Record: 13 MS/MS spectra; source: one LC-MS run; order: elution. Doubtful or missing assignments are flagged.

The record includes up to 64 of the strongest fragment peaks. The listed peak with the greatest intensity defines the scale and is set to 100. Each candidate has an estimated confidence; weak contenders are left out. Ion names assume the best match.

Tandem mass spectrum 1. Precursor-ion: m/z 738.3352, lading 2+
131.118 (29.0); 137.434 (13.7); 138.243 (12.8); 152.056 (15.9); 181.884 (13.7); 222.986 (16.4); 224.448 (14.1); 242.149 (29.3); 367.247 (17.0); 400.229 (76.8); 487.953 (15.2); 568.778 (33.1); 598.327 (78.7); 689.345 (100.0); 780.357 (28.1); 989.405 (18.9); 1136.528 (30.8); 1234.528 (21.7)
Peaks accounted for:
m/z 400.229: y3 +PQR
m/z 598.327: y5 +PT
m/z 1234.528: y11
m/z 242.149: b2 +LQ
m/z 1136.528: y11-H3PO4
m/z 568.778: y11-H3PO4++
m/z 780.357: b8-H3PO4
m/z 689.345: p-H3PO4++
Ranked matches:
* LQSASSHS[+79.9663]PTPQR	75%
* LQSASS[+79.9663]HSPTPQR	10%
The fragments leave the site open.

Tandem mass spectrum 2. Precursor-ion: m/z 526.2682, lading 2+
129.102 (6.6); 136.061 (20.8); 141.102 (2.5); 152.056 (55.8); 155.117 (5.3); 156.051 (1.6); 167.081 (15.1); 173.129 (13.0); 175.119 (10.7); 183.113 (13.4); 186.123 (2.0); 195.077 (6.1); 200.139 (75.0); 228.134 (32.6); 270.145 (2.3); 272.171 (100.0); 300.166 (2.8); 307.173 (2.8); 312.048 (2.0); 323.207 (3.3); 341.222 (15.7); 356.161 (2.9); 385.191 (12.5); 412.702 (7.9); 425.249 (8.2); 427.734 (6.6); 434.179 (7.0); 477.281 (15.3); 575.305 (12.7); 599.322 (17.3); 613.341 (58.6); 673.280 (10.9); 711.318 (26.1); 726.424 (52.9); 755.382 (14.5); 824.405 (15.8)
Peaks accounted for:
m/z 175.119: y1 +R
m/z 272.171: y2 +P
m/z 711.318: y6
m/z 356.161: y6++
m/z 824.405: y7 +L
m/z 412.702: y7++
m/z 228.134: b2 +NL
m/z 341.222: b3 +L
m/z 613.341: y6-H3PO4
m/z 307.173: y6-H3PO4++
m/z 726.424: y7-H3PO4
m/z 323.207: b3-H2O
m/z 200.139: a2
m/z 477.281: p-H3PO4++
m/z 186.123: int. GK
Ranked matches:
* NLLSGKS[+79.9663]PR	90%
* NLLS[+79.9663]GKSPR	5%
The fragments leave the site open.
Chemical formula: C41H75N14O16P; Monoisotopic mass: 1050.5223 Da

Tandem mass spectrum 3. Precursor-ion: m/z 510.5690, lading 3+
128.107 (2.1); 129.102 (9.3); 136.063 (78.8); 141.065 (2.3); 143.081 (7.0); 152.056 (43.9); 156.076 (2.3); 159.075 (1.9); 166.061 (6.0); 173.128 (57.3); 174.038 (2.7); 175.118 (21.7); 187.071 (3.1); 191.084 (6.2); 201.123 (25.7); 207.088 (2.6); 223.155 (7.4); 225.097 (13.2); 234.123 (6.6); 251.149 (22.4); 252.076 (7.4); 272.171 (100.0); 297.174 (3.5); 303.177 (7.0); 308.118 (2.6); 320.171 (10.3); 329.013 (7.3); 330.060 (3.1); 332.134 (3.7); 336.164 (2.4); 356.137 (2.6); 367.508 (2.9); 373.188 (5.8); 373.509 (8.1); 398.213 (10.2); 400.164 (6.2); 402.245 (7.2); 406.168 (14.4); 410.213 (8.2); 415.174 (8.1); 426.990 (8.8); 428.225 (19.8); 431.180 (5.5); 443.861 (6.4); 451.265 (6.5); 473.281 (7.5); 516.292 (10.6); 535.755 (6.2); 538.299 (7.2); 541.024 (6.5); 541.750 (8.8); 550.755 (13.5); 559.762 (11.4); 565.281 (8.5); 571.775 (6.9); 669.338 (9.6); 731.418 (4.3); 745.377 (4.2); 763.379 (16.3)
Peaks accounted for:
m/z 175.118: y1 +R
m/z 272.171: y2 +P
m/z 332.134: y5++ +HSS[+79.9663]
m/z 431.180: y7++ +PT
m/z 406.168: y10+++ +HSM
m/z 443.861: y11+++ +L
m/z 201.123: b2 +SL
m/z 451.265: b4 +LH
m/z 538.299: b5 +S
m/z 669.338: b6 +M
m/z 428.225: y4-H3PO4
m/z 565.281: y5-H3PO4
m/z 763.379: y7-H3PO4
m/z 559.762: y10-H3PO4++
m/z 173.128: a2
m/z 207.088: int. HS-H2O
m/z 223.155: int. LH-CO
m/z 225.097: int. HS
m/z 251.149: int. LH
m/z 336.164: int. PTH
m/z 356.137: int. HSM
Ranked matches:
* SLLHSMPTHSS[+79.9663]PR	90%
* SLLHSMPTHS[+79.9663]SPR	10%
The fragments leave the site open.
Chemical formula: C61H101N20O22PS; Monoisotopic mass: 1528.6858 Da

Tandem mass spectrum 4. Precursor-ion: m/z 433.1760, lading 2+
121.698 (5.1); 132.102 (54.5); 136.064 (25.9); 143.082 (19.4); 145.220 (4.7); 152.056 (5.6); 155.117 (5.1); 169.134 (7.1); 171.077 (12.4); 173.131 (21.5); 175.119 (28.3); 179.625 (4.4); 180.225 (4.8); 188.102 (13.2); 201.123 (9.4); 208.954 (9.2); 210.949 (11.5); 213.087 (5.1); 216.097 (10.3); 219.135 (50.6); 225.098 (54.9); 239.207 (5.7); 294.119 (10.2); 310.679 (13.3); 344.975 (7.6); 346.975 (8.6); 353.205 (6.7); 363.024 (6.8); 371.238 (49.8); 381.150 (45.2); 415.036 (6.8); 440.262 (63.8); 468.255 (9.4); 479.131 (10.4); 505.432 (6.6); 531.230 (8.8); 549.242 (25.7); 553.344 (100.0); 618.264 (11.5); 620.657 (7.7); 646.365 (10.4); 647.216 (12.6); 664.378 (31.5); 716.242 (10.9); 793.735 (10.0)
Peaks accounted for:
m/z 132.102: y1 +L
m/z 219.135: y2 +S
m/z 225.098: b2 +SH
m/z 479.131: b4 +SS[+79.9663]
m/z 647.216: b6 +PA
m/z 201.123: y2-H2O
m/z 294.119: b3-H2O
m/z 381.150: b4-H3PO4
m/z 549.242: b6-H3PO4
m/z 716.242: b7-H2O
Ranked matches:
* SHSS[+79.9663]PASL	55%
* SHS[+79.9663]SPASL	40%
The fragments leave the site open.

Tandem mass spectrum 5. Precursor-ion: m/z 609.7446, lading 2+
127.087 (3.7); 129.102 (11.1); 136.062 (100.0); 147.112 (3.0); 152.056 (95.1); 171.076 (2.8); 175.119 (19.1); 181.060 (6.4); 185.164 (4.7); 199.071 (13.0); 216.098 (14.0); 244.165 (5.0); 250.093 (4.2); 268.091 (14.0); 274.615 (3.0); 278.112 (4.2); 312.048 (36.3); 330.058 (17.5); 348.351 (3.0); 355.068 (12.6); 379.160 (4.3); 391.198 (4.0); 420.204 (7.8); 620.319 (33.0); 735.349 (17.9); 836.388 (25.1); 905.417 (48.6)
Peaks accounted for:
m/z 175.119: y1 +R
m/z 420.204: y3 +NM
m/z 620.319: y5 +SL
m/z 735.349: y6 +D
m/z 836.388: y7 +T
m/z 216.098: b2 +SQ
m/z 905.417: y8-H3PO4
m/z 199.071: b2-NH3
Ranked matches:
* SQS[+79.9663]TDSLNMR	98%
Chemical formula: C43H76N15O22PS; Monoisotopic mass: 1217.4748 Da; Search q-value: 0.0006

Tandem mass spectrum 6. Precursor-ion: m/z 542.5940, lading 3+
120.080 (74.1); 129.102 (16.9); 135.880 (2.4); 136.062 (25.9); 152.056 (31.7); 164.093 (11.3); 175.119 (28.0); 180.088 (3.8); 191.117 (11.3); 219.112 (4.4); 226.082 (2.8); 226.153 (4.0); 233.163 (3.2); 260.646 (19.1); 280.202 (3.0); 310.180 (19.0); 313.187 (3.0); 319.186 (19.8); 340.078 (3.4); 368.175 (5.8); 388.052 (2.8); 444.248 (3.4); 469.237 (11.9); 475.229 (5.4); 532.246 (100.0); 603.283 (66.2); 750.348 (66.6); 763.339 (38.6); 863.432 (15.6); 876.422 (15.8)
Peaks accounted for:
m/z 175.119: y1 +R
m/z 475.229: y4 +GQD
m/z 532.246: y5 +G
m/z 603.283: y6 +A
m/z 750.348: y7 +F
m/z 863.432: y8 +I
m/z 226.153: b2 +KP
m/z 313.187: b3 +S
m/z 763.339: b7
m/z 876.422: b8 +I
m/z 469.237: b5-H3PO4
m/z 191.117: int. FA-CO
m/z 219.112: int. FA
m/z 120.080: imm(F)
Ranked matches:
* KPSSS[+79.9663]PVIFAGGQDR	65%
* KPSS[+79.9663]SPVIFAGGQDR	30%
The fragments leave the site open.

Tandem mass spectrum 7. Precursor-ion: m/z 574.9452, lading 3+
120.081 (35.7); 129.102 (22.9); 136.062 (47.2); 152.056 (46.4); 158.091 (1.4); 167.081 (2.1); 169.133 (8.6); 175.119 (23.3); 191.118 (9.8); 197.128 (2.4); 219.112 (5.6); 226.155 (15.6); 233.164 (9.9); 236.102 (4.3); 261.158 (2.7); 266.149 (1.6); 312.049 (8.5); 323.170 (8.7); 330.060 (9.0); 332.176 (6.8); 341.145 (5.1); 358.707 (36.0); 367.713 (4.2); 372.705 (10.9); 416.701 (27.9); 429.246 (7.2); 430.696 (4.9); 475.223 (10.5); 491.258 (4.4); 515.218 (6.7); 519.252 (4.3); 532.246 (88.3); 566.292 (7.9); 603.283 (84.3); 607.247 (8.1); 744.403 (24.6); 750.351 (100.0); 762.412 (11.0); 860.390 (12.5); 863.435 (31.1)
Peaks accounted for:
m/z 175.119: y1 +R
m/z 475.223: y4 +GQD
m/z 532.246: y5 +G
m/z 603.283: y6 +A
m/z 750.351: y7 +F
m/z 863.435: y8 +I
m/z 226.155: b2 +PK
m/z 860.390: b8
m/z 430.696: b8++
m/z 158.091: y1-NH3
m/z 515.218: y5-NH3
m/z 566.292: b6-H3PO4
m/z 332.176: b7-H3PO4++
m/z 762.412: b8-H3PO4
m/z 169.133: int. PV-CO
m/z 191.118: int. FA-CO
m/z 197.128: int. PV
m/z 219.112: int. FA
m/z 233.164: int. IF-CO
m/z 261.158: int. IF
m/z 120.081: imm(F)
Ranked matches:
* PKPSSS[+79.9663]PVIFAGGQDR	60%
* PKPSS[+79.9663]SPVIFAGGQDR	20%
* PKPS[+79.9663]SSPVIFAGGQDR	15%
The fragments leave the site open.

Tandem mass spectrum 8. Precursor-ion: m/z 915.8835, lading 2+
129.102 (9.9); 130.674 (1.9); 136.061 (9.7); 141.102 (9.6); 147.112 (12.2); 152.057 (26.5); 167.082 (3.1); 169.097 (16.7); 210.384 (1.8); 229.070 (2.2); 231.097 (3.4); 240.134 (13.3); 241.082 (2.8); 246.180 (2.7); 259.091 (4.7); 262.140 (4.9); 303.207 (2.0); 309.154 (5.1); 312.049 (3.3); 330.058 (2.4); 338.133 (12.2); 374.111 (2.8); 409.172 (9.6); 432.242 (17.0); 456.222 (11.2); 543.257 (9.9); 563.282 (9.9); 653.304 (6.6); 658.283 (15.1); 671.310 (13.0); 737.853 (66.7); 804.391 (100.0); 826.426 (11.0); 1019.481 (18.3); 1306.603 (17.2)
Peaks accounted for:
m/z 147.112: y1 +K
m/z 262.140: y2 +D
m/z 432.242: y4 +GL
m/z 563.282: y5 +M
m/z 804.391: y8 +PGS
m/z 1019.481: y10 +SQ
m/z 259.091: b2 +EE
m/z 129.102: y1-H2O
m/z 1306.603: y13-H3PO4
m/z 737.853: y15-H3PO4++
m/z 241.082: b2-H2O
m/z 338.133: b3-H2O
m/z 409.172: b4-H2O
m/z 231.097: a2
m/z 141.102: int. PA-CO
m/z 169.097: int. PA
m/z 240.134: int. PAA
m/z 543.257: int. PGSMGL
Ranked matches:
* EEPAAS[+79.9663]FSQPGSMGLDK	98%
Chemical formula: C74H116N19O31PS; Monoisotopic mass: 1829.7543 Da; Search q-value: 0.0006

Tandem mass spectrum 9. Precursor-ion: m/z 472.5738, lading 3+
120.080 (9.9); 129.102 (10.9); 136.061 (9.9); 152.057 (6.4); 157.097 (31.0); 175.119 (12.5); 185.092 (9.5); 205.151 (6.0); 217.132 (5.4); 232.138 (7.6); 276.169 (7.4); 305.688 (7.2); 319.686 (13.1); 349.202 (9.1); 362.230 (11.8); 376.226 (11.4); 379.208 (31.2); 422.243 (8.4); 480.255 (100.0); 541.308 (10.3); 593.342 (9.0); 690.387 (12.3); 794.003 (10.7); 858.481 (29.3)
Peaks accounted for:
m/z 175.119: y1 +R
m/z 232.138: y2 +G
m/z 379.208: y3 +F
m/z 480.255: y4 +T
m/z 593.342: y5 +L
m/z 690.387: y6 +P
m/z 185.092: b2 +SP
m/z 858.481: y8-H3PO4
m/z 541.308: b5-H2O
m/z 157.097: a2
m/z 276.169: int. FK
m/z 120.080: imm(F)
Ranked matches:
* SPFKVS[+79.9663]PLTFGR	98%
Chemical formula: C63H99N16O19P; Monoisotopic mass: 1414.7010 Da; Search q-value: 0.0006

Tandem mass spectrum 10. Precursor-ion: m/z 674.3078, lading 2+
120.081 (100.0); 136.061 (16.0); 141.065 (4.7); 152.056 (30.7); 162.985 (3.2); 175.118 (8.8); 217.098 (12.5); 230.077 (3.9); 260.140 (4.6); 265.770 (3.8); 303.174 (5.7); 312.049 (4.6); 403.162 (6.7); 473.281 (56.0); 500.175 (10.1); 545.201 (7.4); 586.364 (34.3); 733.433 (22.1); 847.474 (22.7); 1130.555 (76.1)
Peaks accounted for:
m/z 175.118: y1 +R
m/z 303.174: y2 +Q
m/z 473.281: y4 +GI
m/z 586.364: y5 +I
m/z 733.433: y6 +F
m/z 847.474: y7 +N
m/z 217.098: b2-H3PO4
m/z 403.162: b4-H3PO4
m/z 230.077: int. DN
m/z 120.081: imm(F)
Ranked matches:
* FS[+79.9663]ADNFIGIQR	99%
Chemical formula: C57H87N16O20P; Monoisotopic mass: 1346.6020 Da; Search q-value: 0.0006

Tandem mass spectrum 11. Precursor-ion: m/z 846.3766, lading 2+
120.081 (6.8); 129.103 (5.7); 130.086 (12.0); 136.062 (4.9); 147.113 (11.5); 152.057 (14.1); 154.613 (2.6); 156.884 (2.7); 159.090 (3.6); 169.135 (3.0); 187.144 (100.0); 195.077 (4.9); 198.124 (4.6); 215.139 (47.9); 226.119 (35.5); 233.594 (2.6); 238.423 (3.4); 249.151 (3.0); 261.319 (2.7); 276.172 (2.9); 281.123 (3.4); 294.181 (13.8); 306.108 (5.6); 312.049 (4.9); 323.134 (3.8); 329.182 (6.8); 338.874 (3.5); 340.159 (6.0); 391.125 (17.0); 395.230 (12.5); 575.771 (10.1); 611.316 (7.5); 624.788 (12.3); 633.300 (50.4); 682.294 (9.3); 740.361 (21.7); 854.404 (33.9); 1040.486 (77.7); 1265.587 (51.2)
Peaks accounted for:
m/z 147.113: y1 +K
m/z 294.181: y2 +F
m/z 395.230: y3 +T
m/z 682.294: y10++
m/z 215.139: b2 +TL
m/z 329.182: b3 +N
m/z 854.404: b7
m/z 129.103: y1-H2O
m/z 130.086: y1-NH3
m/z 276.172: y2-H2O
m/z 611.316: y5-H3PO4
m/z 1040.486: y8-H3PO4
m/z 1265.587: y10-H3PO4
m/z 633.300: y10-H3PO4++
m/z 187.144: a2
m/z 198.124: int. PQ-CO
m/z 226.119: int. PQ
m/z 340.159: int. NPQ
m/z 120.081: imm(F)
m/z 159.090: imm(W)
Ranked matches:
* TLNPQWNES[+79.9663]FTFK	98%
Chemical formula: C75H107N18O25P; Monoisotopic mass: 1690.7392 Da; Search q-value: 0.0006

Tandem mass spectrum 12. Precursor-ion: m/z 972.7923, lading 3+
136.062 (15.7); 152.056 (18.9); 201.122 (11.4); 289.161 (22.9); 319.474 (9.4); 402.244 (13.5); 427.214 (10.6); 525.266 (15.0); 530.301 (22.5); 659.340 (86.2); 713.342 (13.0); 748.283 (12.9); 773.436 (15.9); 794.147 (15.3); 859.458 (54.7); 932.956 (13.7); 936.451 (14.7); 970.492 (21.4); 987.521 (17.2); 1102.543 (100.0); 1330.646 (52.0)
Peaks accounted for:
m/z 289.161: y2 +NR
m/z 402.244: y3 +L
m/z 530.301: y4 +Q
m/z 659.340: y5 +E
m/z 859.458: y7 +SI
m/z 987.521: y8 +Q
m/z 1102.543: y9 +D
m/z 1330.646: y11 +DI
m/z 525.266: b6
m/z 713.342: b8 +ST
m/z 970.492: y8-NH3
m/z 932.956: y17-H3PO4++
m/z 936.451: b11-H2O
m/z 201.122: int. LS
m/z 427.214: int. PELS
Ranked matches:
* GAGPELSTGPSPGS[+79.9663]PTLDIDQSIEQLNR	55%
* GAGPELSTGPS[+79.9663]PGSPTLDIDQSIEQLNR	30%
The fragments leave the site open.

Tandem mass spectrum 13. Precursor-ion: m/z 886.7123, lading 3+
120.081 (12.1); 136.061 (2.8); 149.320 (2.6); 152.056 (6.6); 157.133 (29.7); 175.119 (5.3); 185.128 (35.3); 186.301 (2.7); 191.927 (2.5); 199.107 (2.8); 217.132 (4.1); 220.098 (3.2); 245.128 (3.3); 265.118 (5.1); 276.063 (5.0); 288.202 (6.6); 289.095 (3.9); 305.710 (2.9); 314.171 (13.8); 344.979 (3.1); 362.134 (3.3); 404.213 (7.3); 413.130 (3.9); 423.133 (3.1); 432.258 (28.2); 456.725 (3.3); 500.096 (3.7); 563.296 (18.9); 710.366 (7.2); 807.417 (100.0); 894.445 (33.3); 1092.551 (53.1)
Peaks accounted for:
m/z 175.119: y1 +R
m/z 288.202: y2 +L
m/z 432.258: y4 +GS
m/z 563.296: y5 +M
m/z 710.366: y6 +F
m/z 807.417: y7 +P
m/z 404.213: y7++
m/z 894.445: y8 +S
m/z 1092.551: y10 +PT
m/z 185.128: b2 +AL
m/z 314.171: b3 +E
m/z 157.133: a2
m/z 199.107: int. PT
m/z 217.132: int. PF-CO
m/z 245.128: int. PF
m/z 276.063: int. DC[+57.0215]
m/z 289.095: int. C[+57.0215]Q
m/z 423.133: int. FDC[+57.0215]
m/z 120.081: imm(F)
Ranked matches:
* ALEY[+79.9663]SNGIFDC[+57.0215]QSPTSPFMGSLR picked at isotope +1	90%
Chemical formula: C112H170N29O40PS2; Monoisotopic mass: 2656.1339 Da

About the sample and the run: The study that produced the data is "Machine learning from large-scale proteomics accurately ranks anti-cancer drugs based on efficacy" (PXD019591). The sample was sourced from Homo sapiens. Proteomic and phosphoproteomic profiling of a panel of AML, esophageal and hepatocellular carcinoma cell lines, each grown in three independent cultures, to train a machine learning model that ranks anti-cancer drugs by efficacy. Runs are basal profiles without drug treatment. The digesting enzyme was trypsin. MS instrument: Q Exactive Plus.